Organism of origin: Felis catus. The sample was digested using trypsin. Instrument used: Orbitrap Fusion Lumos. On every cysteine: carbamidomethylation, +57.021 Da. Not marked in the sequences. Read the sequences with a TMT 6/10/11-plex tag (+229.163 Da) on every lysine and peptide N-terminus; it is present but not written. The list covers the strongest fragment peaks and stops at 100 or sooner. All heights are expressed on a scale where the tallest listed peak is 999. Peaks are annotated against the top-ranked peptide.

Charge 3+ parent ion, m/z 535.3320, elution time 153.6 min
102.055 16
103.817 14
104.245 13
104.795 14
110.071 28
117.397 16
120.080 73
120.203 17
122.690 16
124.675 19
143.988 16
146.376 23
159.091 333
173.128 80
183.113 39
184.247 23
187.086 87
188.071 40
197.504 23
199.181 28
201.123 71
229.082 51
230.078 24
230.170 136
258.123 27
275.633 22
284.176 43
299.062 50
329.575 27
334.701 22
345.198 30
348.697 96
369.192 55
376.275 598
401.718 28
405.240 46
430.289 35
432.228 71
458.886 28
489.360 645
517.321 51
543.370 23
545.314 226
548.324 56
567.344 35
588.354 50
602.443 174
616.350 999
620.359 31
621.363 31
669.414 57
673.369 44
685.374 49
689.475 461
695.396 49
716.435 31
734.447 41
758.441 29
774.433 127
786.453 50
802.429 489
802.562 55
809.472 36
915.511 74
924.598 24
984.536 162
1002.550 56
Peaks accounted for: {"y1 +K": 376.275, "y2 +I": 489.360, "y3 +L": 602.443, "y4 +S": 689.475, "y5 +L": 802.562, "b1 +D": 345.198, "b2 +S": 432.228, "b3 +L": 545.314, "b4 +A": 616.350, "b5 +W": 802.429, "b6 +L": 915.511, "b7 +S": 1002.550, "b7-H2O": 984.536, "a3": 517.321, "a4": 588.354, "a5": 774.433, "internal SL-CO": 173.128, "internal SL-H2O": 183.113, "internal SL": 201.123, "internal AW": 258.123, "imm W": 159.091, "intact tag": 230.170}
Leading candidate: DSLAWLSLIK
Match probability: 0.99
Lower-ranked matches: none in contention
Modified residues: only the fixed ones
Elemental formula: C70[13C]8H128N14[15N]2O19
Theoretical neutral mass: 1602.9751 Da
Explained intensity: 76%
Bonds covered: 9 of 9
Species: Felis catus
Stretches of unproven order: none